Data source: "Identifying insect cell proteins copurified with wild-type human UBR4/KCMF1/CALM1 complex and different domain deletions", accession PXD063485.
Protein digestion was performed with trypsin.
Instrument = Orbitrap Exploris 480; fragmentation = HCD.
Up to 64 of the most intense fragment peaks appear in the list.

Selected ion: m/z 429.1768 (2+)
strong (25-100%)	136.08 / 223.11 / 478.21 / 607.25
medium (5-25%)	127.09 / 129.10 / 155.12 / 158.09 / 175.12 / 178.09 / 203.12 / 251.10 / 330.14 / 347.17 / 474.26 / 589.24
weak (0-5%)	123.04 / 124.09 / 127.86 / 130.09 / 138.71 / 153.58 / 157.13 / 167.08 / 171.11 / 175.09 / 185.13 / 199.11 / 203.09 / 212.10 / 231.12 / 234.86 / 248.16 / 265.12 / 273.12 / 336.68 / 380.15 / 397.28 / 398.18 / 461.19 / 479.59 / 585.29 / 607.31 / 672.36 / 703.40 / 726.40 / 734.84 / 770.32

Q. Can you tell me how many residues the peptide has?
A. It has 7 residues.

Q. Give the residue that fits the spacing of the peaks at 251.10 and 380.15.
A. The match is glutamate (E): gap 129.05, residue mass 129.04.

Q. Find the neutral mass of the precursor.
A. Taking the proton mass 1.00728 off the m/z and then multiplying by 2 gives 856.339 Da.

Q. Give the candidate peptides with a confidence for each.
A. SYEMGDR [0.99]

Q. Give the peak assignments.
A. imm. Y at 136.08; y_1-NH3 at 158.09; y_1 at 175.12; a_2 at 223.11; b_2 at 251.10; y_2-NH3 at 273.12; y_3-NH3 at 330.14; y_3 at 347.17; b_3 at 380.15; y_4-NH3 at 461.19; y_4 at 478.21; y_5-H2O at 589.24; y_5 at 607.25; y_6 at 770.32

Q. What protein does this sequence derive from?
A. non-specific protein-tyrosine kinase (LOC113495033, A0A7E5VM51), residues 667 to 673.

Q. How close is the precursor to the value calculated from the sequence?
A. The mass error is +0.6 ppm, as the calculated m/z is 429.1765.

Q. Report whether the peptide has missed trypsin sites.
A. There are none.